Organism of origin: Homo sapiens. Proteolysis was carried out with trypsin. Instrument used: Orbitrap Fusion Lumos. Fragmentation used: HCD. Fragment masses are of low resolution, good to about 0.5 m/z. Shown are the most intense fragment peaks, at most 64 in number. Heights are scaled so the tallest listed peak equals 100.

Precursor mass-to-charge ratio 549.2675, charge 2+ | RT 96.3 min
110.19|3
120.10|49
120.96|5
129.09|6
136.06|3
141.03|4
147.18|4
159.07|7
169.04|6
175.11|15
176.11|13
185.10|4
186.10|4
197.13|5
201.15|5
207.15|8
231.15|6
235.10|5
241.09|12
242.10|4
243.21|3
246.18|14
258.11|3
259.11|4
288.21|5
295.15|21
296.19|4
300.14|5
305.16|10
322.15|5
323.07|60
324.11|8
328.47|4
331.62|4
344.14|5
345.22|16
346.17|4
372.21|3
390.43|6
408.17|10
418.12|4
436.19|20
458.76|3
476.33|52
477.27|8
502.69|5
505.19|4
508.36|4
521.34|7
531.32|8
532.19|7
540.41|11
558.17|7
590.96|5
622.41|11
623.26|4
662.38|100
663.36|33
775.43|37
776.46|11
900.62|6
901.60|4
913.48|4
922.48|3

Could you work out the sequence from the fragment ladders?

The neutral mass calculated from the precursor m/z 549.2675 and charge 2+ is 1096.520 Da.

y ions in order from the C-terminus, measured from water plus a proton (19.018):
y1 175.11: +156.09 = R
y2 246.18: +71.07 = A
y3 345.22: +99.04 = V
y4 476.33: +131.11 = M
y5 662.38: +186.05 = W
y6 775.43: +113.05 = L/I
y7 922.48: +147.05 = F
What remains between the final y ion and the whole peptide (MH+)? 175.05 = an unassigned stretch

Beginning at a proton (1.007), read the b ions from the N-terminus:
b? 323.07: +322.06 = an unassigned stretch
b? 436.19: +113.12 = L/I
b? 622.41: +186.22 = W

What the steps support is [175.05]FLWMVAR; they leave the rest open. Mass does not tell L from I, so L stands for either.

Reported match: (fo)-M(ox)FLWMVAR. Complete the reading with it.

Gap 175.05 -> (fo)-M(ox) (175.030)
The whole peptide comes to 1096.520 Da, against 1096.520 measured.

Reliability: good, 90%
Peak annotations:
- y1, 175.11
- y2, 246.18
- y3, 345.22
- y4, 476.33
- y5, 662.38
- y6, 775.43
- y7, 922.48
- b2, 323.07
- b3, 436.19
- b4, 622.41
- b2-H2O, 305.16
- b3-H2O, 418.12
- a2, 295.15
- a3, 408.17
- prec-H2O(2+), 540.41
- imm. F, 120.10
- imm. W, 159.07
- y4 M+1, 477.27
- b4 M+1, 623.26
- y5 M+1, 663.36
- y6 M+1, 776.46